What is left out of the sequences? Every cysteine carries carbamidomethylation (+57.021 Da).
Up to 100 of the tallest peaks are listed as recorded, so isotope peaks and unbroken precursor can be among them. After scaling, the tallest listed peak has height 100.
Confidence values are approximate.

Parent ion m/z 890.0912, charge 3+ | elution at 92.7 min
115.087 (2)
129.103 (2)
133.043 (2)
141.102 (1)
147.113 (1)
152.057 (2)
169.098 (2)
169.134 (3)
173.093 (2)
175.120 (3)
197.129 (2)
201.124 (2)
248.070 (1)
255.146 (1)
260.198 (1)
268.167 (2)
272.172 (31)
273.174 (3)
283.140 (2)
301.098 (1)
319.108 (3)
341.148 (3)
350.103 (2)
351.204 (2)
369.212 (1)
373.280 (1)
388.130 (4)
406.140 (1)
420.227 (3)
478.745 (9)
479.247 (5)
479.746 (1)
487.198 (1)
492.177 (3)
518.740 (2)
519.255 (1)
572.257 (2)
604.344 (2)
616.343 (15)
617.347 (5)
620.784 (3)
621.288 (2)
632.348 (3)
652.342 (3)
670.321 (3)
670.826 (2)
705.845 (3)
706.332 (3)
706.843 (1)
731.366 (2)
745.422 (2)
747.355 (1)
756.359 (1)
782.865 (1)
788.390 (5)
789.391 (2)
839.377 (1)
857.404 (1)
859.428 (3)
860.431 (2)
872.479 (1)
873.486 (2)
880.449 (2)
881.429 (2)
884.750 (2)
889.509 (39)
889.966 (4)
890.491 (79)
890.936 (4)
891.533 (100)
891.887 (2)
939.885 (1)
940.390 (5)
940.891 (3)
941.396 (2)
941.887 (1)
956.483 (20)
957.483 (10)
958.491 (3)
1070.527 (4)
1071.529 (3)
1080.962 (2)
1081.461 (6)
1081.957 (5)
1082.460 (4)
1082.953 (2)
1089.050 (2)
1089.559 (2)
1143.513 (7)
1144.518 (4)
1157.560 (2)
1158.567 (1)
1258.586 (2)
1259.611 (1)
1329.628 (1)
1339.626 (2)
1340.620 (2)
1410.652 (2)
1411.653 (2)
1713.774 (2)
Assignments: 175.120 y1 +R | 420.227 y4 +GST | 616.343 y6 +PV | 731.366 y7 +D | 788.390 y8 +G | 859.428 y9 +A | 956.483 y10 +P | 478.745 y10(2+) | 1070.527 y11 +N | 1157.560 y12 +S | 1258.586 y13 +T | 1329.628 y14 +A | 1089.050 y22(2+) | 492.177 b5 | 1143.513 b11 | 572.257 b11(2+) | 620.784 b12(2+) +P | 1339.626 b13 +V | 670.321 b13(2+) | 1410.652 b14 +A | 705.845 b14(2+) | 756.359 b15(2+) +T | 706.332 y15-NH3(2+) | 747.355 b15-H2O(2+) | 115.087 a2 | 141.102 internal PA-CO | 169.098 internal PA | 169.134 internal PV-CO | 173.093 internal AT | 197.129 internal PV | 268.167 internal PVA | 283.140 internal NPA | 341.148 internal PAGD | 350.103 internal SM[+15.9949]D | 369.212 internal PVAT | 652.342 internal PPRATE | 479.247 y10(2+) M+1 | 479.746 y10(2+) M+2 | 617.347 y6 M+1 | 621.288 b12(2+) M+1 | 670.826 b13(2+) M+1 | 789.391 y8 M+1 | 860.431 y9 M+1 | 957.483 y10 M+1 | 958.491 y10 M+2 | 1071.529 y11 M+1 | 1089.559 y22(2+) M+1 | 1144.518 b11 M+1 | 1158.567 y12 M+1 | 1340.620 b13 M+1 | 1411.653 b14 M+1
Best candidate: AASM[+15.9949]DPPRATEPVATSNPAGDPVGSTR
Confidence: 0.99
Competing matches: nothing close
PTMs: oxidation on M4; Molecular formula: C109H178N34O42S; Calculated monoisotopic mass: 2667.2559 Da; Precursor mass error: -1.5 ppm; Explained intensity: 33%; Cleavages seen: 14 of 26; From protein: Inverted formin-2 (INF2, Q27J81); Species: Homo sapiens; Observed mass: 2667.252 Da

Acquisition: The sample was obtained from Homo sapiens. Sample conditions: material: cells; extract: HLA class I bound peptides (immunoprecipitation); fraction: SCX fraction 1. Ions fragmented via HCD.